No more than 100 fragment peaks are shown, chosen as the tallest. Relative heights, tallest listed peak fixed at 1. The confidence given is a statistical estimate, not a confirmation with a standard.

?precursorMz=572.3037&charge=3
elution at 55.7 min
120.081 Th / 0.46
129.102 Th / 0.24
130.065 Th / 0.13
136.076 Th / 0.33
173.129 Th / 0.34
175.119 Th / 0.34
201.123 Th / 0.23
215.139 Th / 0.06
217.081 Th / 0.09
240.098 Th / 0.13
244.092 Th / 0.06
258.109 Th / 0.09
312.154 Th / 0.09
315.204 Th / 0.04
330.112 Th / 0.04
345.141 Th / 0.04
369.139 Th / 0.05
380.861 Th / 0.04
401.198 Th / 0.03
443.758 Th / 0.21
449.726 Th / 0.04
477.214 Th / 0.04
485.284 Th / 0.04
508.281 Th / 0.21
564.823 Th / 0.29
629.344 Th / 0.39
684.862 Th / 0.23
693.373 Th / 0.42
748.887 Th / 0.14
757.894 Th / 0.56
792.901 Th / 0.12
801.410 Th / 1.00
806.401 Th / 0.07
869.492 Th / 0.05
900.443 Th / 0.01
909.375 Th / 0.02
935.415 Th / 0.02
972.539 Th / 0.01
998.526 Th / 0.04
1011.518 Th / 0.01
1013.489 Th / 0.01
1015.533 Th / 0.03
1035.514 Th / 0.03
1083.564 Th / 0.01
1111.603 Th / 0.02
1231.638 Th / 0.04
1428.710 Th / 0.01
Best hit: LSEQELEALELRER
P(correct): 0.99
Mods: none; Formula: C72H123N21O27; Matched intensity: 73%; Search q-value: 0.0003; Protein's organism: Mus musculus; Residues whose order the peaks leave open: A8-E13
Fragment ions: 173.13 a2; 175.12 y1; 201.12 b2; 217.08 internal SE; 240.10 internal EQ-H2O; 258.11 internal EQ; 312.15 b3-H2O; 345.14 internal SEQ; 443.76 y7^2+; 508.28 y8^2+; 564.82 y9^2+; 629.34 y10^2+; 684.86 y11-NH3^2+; 693.37 y11^2+; 748.89 y12-H2O^2+; 757.89 y12^2+; 792.90 y13-NH3^2+; 801.41 y13^2+; 869.49 y7-NH3; 998.53 y8-NH3; 1111.60 y9-NH3

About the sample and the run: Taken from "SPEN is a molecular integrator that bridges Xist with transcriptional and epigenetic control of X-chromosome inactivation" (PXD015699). Sample source (organism): Mus musculus. Sample details: material: nuclear extract; extract: GFP-trap immunoprecipitate. Digestion protease: trypsin. Fragment spectra were generated by HCD and measured on Q Exactive HF-X.